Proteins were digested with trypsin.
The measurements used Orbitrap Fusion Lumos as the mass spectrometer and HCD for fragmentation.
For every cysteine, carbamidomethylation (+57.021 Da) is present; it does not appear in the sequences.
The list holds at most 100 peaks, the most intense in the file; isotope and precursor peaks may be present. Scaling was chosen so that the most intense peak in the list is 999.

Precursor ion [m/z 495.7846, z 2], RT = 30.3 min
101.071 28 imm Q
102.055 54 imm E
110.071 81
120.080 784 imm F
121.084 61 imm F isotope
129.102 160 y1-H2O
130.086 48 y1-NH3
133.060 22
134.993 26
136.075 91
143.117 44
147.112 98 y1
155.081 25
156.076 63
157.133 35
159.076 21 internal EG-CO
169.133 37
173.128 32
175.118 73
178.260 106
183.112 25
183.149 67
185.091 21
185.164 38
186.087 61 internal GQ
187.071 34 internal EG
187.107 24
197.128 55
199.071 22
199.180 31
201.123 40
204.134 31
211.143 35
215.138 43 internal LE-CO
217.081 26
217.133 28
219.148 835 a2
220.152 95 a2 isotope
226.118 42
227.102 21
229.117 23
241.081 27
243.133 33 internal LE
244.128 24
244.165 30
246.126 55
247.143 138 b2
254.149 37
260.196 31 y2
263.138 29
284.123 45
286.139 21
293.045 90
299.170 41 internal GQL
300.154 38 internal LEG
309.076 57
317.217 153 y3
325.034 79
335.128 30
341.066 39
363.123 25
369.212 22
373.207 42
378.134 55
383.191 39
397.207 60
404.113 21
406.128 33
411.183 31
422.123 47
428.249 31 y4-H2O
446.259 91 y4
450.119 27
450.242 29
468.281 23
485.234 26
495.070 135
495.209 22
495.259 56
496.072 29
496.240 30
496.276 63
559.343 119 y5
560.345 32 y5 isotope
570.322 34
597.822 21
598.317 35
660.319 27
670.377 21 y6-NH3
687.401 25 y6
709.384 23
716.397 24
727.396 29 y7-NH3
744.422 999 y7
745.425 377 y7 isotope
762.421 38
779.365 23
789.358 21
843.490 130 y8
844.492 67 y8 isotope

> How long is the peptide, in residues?
The peptide has 9 residues.

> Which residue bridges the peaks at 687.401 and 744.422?
The residue mass of glycine (G) is 57.021, which matches the gap of 57.021.

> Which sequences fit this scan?
FVGQLEGLK (99%)